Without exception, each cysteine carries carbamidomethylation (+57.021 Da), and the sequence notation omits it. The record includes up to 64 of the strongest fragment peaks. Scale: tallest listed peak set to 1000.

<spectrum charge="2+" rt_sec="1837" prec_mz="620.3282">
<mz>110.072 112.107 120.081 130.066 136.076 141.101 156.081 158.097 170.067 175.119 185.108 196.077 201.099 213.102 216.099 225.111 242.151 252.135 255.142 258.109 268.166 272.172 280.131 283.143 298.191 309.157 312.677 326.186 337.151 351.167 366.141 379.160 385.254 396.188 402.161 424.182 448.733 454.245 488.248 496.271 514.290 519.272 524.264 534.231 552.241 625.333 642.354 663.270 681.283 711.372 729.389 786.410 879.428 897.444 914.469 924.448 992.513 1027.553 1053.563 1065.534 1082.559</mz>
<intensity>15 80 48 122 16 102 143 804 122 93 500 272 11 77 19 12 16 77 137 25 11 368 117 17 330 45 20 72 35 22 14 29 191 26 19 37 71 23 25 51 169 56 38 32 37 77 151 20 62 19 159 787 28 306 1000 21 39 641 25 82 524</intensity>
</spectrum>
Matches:
1. (+26)-WLQGSQELPR (0.80)
2. none of these (0.20)
Peak labels: y1+ +R = 175.119, y2+ +P = 272.172, y3+ +L = 385.254, y5+ +QE = 642.354, y6+ +S = 729.389, y7+ +G = 786.410, y8+ +Q = 914.469, y9+ +L = 1027.553, b1+ +(+26)-W = 213.102, b2+ +L = 326.186, b3+ +Q = 454.245, b9+ = 1065.534, y2-NH3+ = 255.142, y5-NH3+ = 625.333, y5-H2O++ = 312.677, y6-H2O+ = 711.372, y8-NH3+ = 897.444, y8-H2O++ = 448.733, a1+ = 185.108, a2+ = 298.191, internal SQ = 216.099, internal LQ = 242.151, internal QE = 258.109, internal GSQE = 402.161

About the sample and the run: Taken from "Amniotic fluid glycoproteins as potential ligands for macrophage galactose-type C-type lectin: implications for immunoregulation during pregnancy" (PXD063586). The sample was obtained from Homo sapiens. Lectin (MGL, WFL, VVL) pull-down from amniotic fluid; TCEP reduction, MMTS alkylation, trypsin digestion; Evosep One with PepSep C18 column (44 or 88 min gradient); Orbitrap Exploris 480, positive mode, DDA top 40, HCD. Recorded for this sample: material: amniotic fluid. Digested with trypsin. The instrument in this experiment was Orbitrap Exploris 480.